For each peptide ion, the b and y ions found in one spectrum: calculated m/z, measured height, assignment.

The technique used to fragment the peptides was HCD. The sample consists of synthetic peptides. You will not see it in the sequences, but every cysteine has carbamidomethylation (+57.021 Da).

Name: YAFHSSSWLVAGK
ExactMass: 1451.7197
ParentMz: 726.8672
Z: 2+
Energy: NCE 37
MZ: [147.1128,204.1343,235.1077,275.1714,374.2398,382.1761,483.7089,487.3239,519.2350,536.2827,540.2509,606.2671,609.8170,673.4032,693.2991,760.4352,780.3311,847.4672,934.4993,966.4105,1071.5582,1079.4945,1178.5629]
i: [380,889,310,999,350,20,50,110,160,160,20,140,20,40,60,50,150,100,260,240,70,180,20]
ann: ["y1","y2","b2","y3","y4","b3","b8^2","y5","b4","y10^2","b9^2","b5","y11^2","y6","b6","y7","b7","y8","y9","b8","y10","b9","b10"]

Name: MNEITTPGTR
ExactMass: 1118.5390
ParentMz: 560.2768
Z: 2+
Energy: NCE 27
MZ: [175.1190,246.0907,375.1333,430.2408,488.2173,494.7565,531.2885,589.2650,632.3362,690.3127,745.4203,874.4629,988.5058]
i: [20,330,480,330,90,30,230,20,999,10,400,380,110]
ann: ["y1","b2","b3","y4","b4","y9^2","y5","b5","y6","b6","y7","y8","y9"]

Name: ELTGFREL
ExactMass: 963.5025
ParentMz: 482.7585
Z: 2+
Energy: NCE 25
MZ: [132.1019,243.1339,311.1714,344.1816,352.6899,361.6952,417.2456,564.3140,621.3355,704.3726,722.3832,835.4672]
i: [50,220,20,30,50,440,300,270,769,40,999,20]
ann: ["y1","b2","y5^2","b3","b6^2","y6^2","y3","y4","y5","b6","y6","y7"]

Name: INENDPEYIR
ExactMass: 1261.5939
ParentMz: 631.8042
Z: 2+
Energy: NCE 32
MZ: [175.1190,228.1343,288.2030,339.1845,357.1768,451.2664,580.3090,586.2467,677.3617,792.3887,906.4316,1035.4741,1149.5171]
i: [100,190,70,60,50,110,40,20,999,110,180,250,130]
ann: ["y1","b2","y2","y5^2","b3","y3","y4","b5","y5","y6","y7","y8","y9"]